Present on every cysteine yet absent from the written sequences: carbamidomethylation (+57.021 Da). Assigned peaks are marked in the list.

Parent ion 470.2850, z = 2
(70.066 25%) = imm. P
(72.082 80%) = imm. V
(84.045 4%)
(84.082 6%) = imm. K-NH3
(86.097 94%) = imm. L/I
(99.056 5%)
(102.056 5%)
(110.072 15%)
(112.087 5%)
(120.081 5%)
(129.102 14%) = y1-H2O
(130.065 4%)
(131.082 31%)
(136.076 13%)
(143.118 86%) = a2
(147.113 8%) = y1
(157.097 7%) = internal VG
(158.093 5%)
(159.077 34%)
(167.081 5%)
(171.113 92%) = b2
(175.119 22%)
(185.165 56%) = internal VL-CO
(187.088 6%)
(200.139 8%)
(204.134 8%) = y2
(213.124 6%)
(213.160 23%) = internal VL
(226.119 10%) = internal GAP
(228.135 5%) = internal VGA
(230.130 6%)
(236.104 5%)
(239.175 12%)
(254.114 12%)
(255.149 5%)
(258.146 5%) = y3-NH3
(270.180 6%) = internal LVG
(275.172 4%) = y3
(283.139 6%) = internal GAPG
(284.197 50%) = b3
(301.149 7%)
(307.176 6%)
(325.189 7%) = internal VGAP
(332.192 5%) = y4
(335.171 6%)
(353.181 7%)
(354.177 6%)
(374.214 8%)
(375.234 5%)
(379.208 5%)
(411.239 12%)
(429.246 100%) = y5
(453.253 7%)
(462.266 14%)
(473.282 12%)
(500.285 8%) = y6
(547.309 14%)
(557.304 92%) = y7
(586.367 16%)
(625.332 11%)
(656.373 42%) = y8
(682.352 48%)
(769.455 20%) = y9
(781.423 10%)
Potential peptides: {"AVLVGAPGAGK": 0.99}
Mods: none
Formula: C42H74N12O12
Calculated monoisotopic mass: 938.5549 Da
Mass error: +0.6 ppm
Backbone bonds with an ion: 9 of 10
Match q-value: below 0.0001
Protein: Shikimate kinase (aroK, Q0RF71)
Residues: 15-25
Species: Frankia alni
Precursor neutral mass: 938.555 Da
Order not shown by the fragments: A1-V2

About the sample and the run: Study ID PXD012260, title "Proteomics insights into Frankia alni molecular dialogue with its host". Organism: Frankia alni ACN14a. Conditions of this sample: strain: ACN14a. Protease for the digest: trypsin. The instrument was Q Exactive.